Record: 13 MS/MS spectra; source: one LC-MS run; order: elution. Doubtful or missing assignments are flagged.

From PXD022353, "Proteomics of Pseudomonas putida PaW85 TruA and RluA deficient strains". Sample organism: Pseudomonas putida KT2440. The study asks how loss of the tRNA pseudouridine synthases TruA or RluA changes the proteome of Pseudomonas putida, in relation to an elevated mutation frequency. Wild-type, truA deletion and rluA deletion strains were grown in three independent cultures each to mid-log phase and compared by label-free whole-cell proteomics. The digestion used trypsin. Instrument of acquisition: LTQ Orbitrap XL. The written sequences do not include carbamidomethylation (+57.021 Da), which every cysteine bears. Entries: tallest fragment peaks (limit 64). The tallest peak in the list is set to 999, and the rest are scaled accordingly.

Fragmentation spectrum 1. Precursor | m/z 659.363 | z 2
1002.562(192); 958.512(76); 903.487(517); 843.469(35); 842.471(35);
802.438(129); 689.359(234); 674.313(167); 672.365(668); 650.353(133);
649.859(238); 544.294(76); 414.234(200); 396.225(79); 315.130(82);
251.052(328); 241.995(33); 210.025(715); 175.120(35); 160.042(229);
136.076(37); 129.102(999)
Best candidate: EGKVTLAEVSQR selected as M+1
Assignment confidence: high
Next best: none
Modifications: none | Molecular formula: C55H97N17O20 | Bonds covered: 5 of 11 | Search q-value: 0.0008 | Observed mass: 1316.711 Da (M+1 peak)
Peak identities:
175.12: y1+
396.23: b4-H2O+
414.23: b4+
649.86: p-H2O++
650.35: p-NH3++
689.36: y6+
802.44: y7+
903.49: y8+
1002.56: y9+

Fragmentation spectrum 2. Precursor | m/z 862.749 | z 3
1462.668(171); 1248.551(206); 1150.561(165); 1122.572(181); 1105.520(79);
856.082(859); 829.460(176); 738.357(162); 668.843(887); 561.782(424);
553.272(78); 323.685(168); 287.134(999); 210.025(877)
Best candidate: ELEGGERQAYDTLPYSESEVRR selected as M+2
Assignment confidence: low
Next best: none
Observed mass: 2585.225 Da (M+2 peak)
Peak identities:
323.69: y5++
553.27: y9-NH3++
561.78: y9++
668.84: y11++
738.36: y19+++
856.08: p-H2O+++
1105.52: y9-NH3+
1122.57: y9+
1248.55: b11+
1462.67: b13+

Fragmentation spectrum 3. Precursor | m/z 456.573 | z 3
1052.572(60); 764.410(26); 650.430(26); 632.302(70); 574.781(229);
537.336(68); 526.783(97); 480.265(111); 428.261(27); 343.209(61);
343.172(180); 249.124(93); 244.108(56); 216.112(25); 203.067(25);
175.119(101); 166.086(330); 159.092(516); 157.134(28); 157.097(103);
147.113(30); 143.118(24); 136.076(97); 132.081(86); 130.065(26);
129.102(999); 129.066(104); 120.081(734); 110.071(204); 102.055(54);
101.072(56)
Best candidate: AGWSDAELYKVK selected as M+1
Assignment confidence: high
Next best: none
Modifications: none | Molecular formula: C63H95N15O19 | Bonds covered: 5 of 11 | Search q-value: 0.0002 | Observed mass: 1366.697 Da (M+1 peak)
Peak identities:
101.07: a2+
102.06: imm. E
129.07: b2+
129.10: y1-H2O+
136.08: imm. Y
147.11: y1+
159.09: imm. W
526.78: y9++
537.34: y4+
650.43: y5+
1052.57: y9+

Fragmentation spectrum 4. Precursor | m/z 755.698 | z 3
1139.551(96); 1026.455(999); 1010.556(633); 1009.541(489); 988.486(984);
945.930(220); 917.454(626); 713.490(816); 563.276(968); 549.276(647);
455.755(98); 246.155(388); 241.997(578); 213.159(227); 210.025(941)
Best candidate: VRGFVQDDAHIFCTEDQVK selected as M+1
Assignment confidence: high
Next best: none
Modifications: only the fixed ones | Molecular formula: C98H150N28O32S | Bonds covered: 5 of 18 | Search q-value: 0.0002 | Observed mass: 2264.072 Da (M+1 peak)
Peak identities:
563.28: b10++
917.45: b8+
945.93: b16++
988.49: b9+
1026.46: y8+
1139.55: y9+

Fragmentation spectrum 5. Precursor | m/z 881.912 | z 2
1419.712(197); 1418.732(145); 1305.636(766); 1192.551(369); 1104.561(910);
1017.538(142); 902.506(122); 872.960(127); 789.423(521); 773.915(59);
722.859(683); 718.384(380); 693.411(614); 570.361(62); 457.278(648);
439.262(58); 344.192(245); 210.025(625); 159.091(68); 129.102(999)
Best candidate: MADPGWSDIASTNAVAR selected as M+1
Assignment confidence: high
Next best: none
Modifications: none | Molecular formula: C74H116N22O26S | Bonds covered: 6 of 16 | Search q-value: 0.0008 | Observed mass: 1761.809 Da (M+1 peak)
Peak identities:
159.09: imm. W
718.38: y7+
722.86: y14++
789.42: y8+
902.51: y9+
1017.54: y10+
1104.56: y11+

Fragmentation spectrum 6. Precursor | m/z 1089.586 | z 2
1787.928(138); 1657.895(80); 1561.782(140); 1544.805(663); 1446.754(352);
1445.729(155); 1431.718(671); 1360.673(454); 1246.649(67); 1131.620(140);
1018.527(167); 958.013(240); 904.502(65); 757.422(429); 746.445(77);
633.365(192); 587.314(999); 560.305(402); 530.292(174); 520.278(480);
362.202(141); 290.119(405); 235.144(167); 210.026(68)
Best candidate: YVKEILANDINFGIGPAGTGK selected as M+1
Assignment confidence: very high
Next best: none
Modifications: none | Molecular formula: C99H157N25O30 | Bonds covered: 13 of 20 | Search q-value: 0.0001 | Observed mass: 2177.157 Da (M+1 peak)
Peak identities:
235.14: a2+
362.20: y4+
520.28: b4+
530.29: y6+
587.31: y7+
633.37: b5+
746.45: b6+
757.42: y9+
904.50: y10+
958.01: y19++
1018.53: y11+
1131.62: y12+
1246.65: y13+
1360.67: y14+
1431.72: y15+
1544.81: y16+
1657.90: y17+

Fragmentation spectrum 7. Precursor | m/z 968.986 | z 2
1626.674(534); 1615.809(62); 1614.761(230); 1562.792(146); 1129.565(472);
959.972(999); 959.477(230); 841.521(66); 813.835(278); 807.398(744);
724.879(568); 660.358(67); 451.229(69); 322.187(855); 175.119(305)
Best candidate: MQLDEIRKDLNEEFR selected as M+1
Assignment confidence: high
Next best: none
Modifications: none | Molecular formula: C82H134N24O28S | Bonds covered: 6 of 14 | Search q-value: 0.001 | Observed mass: 1935.957 Da (M+1 peak)
Peak identities:
175.12: y1+
322.19: y2+
451.23: y3+
660.36: y10++
724.88: y11++
807.40: y6+
959.48: p-H2O++
959.97: p-NH3++
1129.57: b9+

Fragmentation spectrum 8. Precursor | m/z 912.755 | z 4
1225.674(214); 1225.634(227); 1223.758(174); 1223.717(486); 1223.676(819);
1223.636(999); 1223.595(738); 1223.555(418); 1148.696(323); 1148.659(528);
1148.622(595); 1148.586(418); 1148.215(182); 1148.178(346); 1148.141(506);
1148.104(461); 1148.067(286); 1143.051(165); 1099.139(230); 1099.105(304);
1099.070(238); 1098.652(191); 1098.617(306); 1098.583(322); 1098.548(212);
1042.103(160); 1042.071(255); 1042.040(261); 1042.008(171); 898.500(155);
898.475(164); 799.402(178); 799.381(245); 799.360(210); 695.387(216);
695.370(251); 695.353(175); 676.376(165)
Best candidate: VVDRNNTVPKRPAVTSGQYIVKPGDTLFSIAFR selected as M+2
Assignment confidence: low
Next best: none
Observed mass: 3646.991 Da (M+2 peak)
Peak identities:
676.38: y12++
799.40: b7+
898.48: b8+
1042.04: y19-NH3++
1042.07: b19++
1098.58: b20++
1148.14: b21++
1223.64: y11+

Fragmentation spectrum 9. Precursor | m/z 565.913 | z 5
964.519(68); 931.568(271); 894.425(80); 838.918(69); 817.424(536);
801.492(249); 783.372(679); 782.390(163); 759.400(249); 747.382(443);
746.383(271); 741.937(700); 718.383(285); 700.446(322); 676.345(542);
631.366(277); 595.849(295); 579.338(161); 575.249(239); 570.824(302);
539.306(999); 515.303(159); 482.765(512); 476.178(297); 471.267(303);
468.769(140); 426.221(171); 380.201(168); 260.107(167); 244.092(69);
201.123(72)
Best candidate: KVSGHLNDILLAQDYQDLTGQVIKR selected as M+1
Assignment confidence: high
Next best: none
Modifications: none | Molecular formula: C124H206N36O39 | Bonds covered: 10 of 24 | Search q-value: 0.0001 | Observed mass: 2824.529 Da (M+1 peak)
Peak identities:
244.09: internal QD
426.22: b8++
482.77: b9++
515.30: y9++
539.31: b10++
570.82: y10-NH3++
579.34: y10++
595.85: b11++
631.37: b12++
700.45: y6+
718.38: y12++
801.49: y7+
964.52: b9+

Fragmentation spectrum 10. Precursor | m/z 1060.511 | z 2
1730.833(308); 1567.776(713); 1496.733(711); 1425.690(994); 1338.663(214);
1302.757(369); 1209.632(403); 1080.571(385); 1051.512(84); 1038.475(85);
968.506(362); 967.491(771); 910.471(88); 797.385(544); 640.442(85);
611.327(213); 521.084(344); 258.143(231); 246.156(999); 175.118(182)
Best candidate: GISMYAASEELGLGEHLDAR selected as M+1
Assignment confidence: very high
Next best: none
Modifications: none | Molecular formula: C90H143N25O32S | Bonds covered: 14 of 19 | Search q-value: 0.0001 | Observed mass: 2119.007 Da (M+1 peak)
Peak identities:
175.12: y1+
246.16: y2+
258.14: b3+
611.33: y5+
797.39: y7+
910.47: y8+
967.49: y9+
1080.57: y10+
1209.63: y11+
1338.66: y12+
1425.69: y13+
1496.73: y14+
1567.78: y15+
1730.83: y16+

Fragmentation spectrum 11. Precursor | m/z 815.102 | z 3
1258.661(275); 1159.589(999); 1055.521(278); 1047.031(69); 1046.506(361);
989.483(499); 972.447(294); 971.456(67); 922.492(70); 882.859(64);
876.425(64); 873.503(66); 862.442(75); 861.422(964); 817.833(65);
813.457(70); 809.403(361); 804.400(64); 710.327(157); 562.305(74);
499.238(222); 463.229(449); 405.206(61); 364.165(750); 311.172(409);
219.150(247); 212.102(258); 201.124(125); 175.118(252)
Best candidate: VFPNVGM[+15.9949]PNVLVGLQGNQVVGCK selected as M+1
Assignment confidence: low
Next best: VFPNVGM[+15.9949]PN[+0.9840]VLVGLQGNQVVGCK (very low); VFPN[+0.9840]VGM[+15.9949]PNVLVGLQGNQVVGCK (very low)
The extra dalton could be deamidation or an isotope peak.
Observed mass: 2442.284 Da (M+1 peak)
Peak identities, taking the likeliest candidate:
212.10: internal PN
219.15: a2+
311.17: internal PNV
364.17: y3+
463.23: y4+
562.31: y5+
804.40: y7+
861.42: y8+
972.45: b9+
989.48: y9+
1159.59: y11+
1258.66: y12+

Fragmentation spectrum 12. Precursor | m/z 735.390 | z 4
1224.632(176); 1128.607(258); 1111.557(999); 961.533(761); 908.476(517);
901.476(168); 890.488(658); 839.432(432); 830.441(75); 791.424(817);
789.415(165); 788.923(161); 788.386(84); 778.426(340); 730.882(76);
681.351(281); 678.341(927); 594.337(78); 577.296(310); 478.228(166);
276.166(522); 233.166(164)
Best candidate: RLFFVDFADIHFISALHGTGVGNLYK selected as M+1
Assignment confidence: low
Next best: none
Observed mass: 2937.531 Da (M+1 peak)
Peak identities:
577.30: y5-NH3+
681.35: b11++
730.88: p-NH3++++
778.43: b6+
788.92: y15++
908.48: y9+
1111.56: b9+
1224.63: b10+

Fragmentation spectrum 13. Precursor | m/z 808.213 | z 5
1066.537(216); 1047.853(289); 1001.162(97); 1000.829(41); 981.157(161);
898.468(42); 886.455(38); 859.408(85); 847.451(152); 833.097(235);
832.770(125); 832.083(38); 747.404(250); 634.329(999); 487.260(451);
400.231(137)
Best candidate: TVIDNLAEGRDFIEIDGQNRHVLSYLGDFLFSPQR selected as M+2
Assignment confidence: low
Next best: TVIDN[+0.9840]LAEGRDFIEIDGQNRHVLSYLGDFLFSPQR selected as M+1 (very low)
The extra dalton could be deamidation or an isotope peak.
Observed mass: 4036.029 Da (M+2 peak)
Peak identities, taking the likeliest candidate:
400.23: y3+
487.26: y4+
634.33: y5+
747.40: y6+
898.47: b24+++
1047.85: b28+++
1066.54: y9+